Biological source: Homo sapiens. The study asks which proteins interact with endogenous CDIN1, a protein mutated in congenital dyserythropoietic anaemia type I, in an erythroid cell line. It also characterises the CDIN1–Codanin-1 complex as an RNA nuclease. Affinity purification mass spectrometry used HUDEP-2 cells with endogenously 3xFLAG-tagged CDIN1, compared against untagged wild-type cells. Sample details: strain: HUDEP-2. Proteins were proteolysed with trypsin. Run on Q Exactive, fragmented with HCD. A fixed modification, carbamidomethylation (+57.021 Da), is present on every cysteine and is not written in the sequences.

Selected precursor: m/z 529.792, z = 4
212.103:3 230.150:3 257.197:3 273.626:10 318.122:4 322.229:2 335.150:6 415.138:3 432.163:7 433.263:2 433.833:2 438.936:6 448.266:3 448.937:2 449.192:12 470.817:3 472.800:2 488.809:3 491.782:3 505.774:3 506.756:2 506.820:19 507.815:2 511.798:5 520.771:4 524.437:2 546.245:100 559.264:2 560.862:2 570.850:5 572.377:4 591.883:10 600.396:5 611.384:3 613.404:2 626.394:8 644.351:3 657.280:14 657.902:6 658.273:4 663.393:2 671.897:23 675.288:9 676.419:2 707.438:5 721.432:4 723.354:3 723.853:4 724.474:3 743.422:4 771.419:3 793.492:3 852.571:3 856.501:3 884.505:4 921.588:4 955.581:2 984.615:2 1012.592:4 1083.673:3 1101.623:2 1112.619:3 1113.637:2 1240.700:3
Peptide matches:
1) TTKKIVLRLECVEPNCR | 99%
Mods: only the fixed ones | Molecular formula: C89H158N28O27S2 | Calculated mass: 2115.1293 Da | Bonds covered: 10 of 16 | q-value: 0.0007 | Stretches of unproven order: T1-K4, L7-R8, L9-E10, C16-R17
Assignments: 546.245 -> y4, 671.897 -> b11^2+, 657.280 -> y5-18, 449.192 -> y3, 591.883 -> b10^2+, 273.626 -> y4^2+, 675.288 -> y5, 432.163 -> y3-17, 335.150 -> y2, 318.122 -> y2-17, 721.432 -> b12^2+, 572.377 -> b5, 723.853 -> y11^2+ M+1, 212.103 -> internal-PN, 470.817 -> b8^2+, 230.150 -> b4^2+, 257.197 -> internal-KK, 448.266 -> b11^3+, 723.354 -> y11^2+, 559.264 -> internal-RLEC